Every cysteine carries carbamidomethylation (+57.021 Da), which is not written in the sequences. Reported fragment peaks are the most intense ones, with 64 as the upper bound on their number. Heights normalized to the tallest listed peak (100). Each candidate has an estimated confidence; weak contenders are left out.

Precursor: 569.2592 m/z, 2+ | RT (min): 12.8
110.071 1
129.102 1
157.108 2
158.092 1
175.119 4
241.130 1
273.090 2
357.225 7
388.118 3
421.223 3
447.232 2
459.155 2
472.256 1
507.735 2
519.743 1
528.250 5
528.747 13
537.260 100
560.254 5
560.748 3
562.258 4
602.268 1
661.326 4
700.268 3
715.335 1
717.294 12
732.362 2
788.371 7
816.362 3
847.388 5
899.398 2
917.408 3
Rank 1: RW[Oxidation]NEDVM[Oxidation]R, probability 70%; else something else, probability 30%
Neutral mass: 1136.504 Da
Assignments:
110.071 1 ?
129.102 1 ?
157.108 2 y1-H2O
158.092 1 y1-NH3
175.119 4 y1
241.130 1 ?
273.090 2 ?
357.225 7 y3-CH4SO
388.118 3 ?
421.223 3 y3
447.232 2 ?
459.155 2 ?
472.256 1 ?
507.735 2 ?
519.743 1 ?
528.250 5 ?
528.747 13 ?
537.260 100 parent-CH4SO++
560.254 5 parent-H2O++
560.748 3 parent-NH3++
562.258 4 ?
602.268 1 b4
661.326 4 ?
700.268 3 b5-NH3
715.335 1 y6-CH4SO
717.294 12 b5
732.362 2 ?
788.371 7 a6
816.362 3 b6
847.388 5 ?
899.398 2 b7-CH4SO
917.408 3 y7-CH4SO

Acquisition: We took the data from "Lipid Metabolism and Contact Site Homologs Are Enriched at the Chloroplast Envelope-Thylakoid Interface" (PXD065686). The sample was sourced from Lathyrus oleraceus. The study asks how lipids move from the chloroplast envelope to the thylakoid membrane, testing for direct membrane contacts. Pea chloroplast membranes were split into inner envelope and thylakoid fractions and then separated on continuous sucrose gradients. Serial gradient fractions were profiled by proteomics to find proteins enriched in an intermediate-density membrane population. Recorded for this sample: material: chloroplast membrane fraction; extract: sucrose gradient membrane fraction, in-gel tryptic digest. Cleavage enzyme: trypsin. Run on Orbitrap Eclipse.